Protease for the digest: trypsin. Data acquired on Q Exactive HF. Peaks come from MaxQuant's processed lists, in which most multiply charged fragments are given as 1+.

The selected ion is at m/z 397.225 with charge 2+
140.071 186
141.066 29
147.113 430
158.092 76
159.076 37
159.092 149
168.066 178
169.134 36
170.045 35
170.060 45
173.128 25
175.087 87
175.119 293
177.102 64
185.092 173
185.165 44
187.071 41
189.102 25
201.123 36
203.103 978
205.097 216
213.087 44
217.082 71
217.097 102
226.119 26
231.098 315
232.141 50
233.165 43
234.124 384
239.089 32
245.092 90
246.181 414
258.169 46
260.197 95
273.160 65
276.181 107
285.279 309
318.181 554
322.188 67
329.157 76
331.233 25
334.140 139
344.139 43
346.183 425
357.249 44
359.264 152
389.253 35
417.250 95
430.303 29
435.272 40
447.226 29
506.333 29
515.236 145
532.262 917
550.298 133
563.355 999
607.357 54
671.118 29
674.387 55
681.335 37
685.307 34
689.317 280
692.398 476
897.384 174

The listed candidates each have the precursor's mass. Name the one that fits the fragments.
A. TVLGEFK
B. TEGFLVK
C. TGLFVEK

B.

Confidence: 99%
Fragment ions:
563.355,y5
203.103,a2
318.181,int GFL
692.398,y6
147.113,y1
246.181,y2
231.098,b2
359.264,y3
334.140,int EGF
417.250,int GFLV
674.387,y6-H2O
213.087,b2-H2O
506.333,y4
447.226,int EGFL